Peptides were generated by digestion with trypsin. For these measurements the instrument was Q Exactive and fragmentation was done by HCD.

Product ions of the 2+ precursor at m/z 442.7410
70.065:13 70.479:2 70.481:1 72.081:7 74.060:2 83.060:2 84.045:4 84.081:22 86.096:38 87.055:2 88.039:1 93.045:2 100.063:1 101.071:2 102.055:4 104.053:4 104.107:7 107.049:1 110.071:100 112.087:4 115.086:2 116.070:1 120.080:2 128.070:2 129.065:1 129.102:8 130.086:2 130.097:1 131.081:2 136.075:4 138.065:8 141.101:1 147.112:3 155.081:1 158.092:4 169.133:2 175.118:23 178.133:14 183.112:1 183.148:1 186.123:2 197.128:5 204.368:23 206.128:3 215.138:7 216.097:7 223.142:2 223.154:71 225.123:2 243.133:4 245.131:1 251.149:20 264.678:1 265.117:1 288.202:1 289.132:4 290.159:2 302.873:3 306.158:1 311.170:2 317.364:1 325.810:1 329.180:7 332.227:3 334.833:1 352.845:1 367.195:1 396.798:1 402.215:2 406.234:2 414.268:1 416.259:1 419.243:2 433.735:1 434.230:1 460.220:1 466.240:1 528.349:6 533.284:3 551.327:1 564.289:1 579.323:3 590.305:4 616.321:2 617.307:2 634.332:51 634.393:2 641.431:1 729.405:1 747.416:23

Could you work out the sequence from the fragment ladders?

With a charge of 2+, the precursor at m/z 442.7410 amounts to 883.467 Da as a neutral molecule.

y-ion ladder, read starting at the C-terminus, from H2O plus a proton (19.018):
y1 175.118: +156.100 = R
y2 306.158: +131.040 = M
y3 419.243: +113.085 = L/I
y4 533.284: +114.041 = N
y5 634.332: +101.048 = T
y6 747.416: +113.084 = L/I
Final y -> MH+: 137.06 = H

The b series is read from the N-terminus and starts from a proton (1.007):
b2 251.149: +250.142 = tentatively H + L/I, order unknown
b4 466.240: +215.091 = tentatively N + T, or Q + S, order unknown
b5 579.323: +113.083 = L/I
Last b ion to MH+ minus water: 287.14 = tentatively M + R, or T + W, order unknown

Match: HITNLMR, calculated mass 883.470 Da. The ladders do not distinguish L from I.

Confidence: 0.99
Ion assignments: immonium T = 74.060, immonium L/I = 86.096, immonium N = 87.055, immonium M = 104.053, immonium H = 110.071, immonium R-NH3 = 112.087, y1-NH3 = 158.092, y1 = 175.118, IT-H2O internal = 197.128, IT internal = 215.138, TN internal = 216.097, a2 = 223.154, LM internal = 245.131, b2 = 251.149, y2-NH3 = 289.132, y2 = 306.158, ITN-H2O internal = 311.170, ITN internal = 329.180, y3-NH3 = 402.215, y3 = 419.243, parent-H2O(2+) = 433.735, parent-NH3(2+) = 434.230, TNLM internal = 460.220, b4 = 466.240, y4 = 533.284, a5 = 551.327, b5 = 579.323, y5-H2O = 616.321, y5-NH3 = 617.307, y5 = 634.332, y6-H2O = 729.405, y6 = 747.416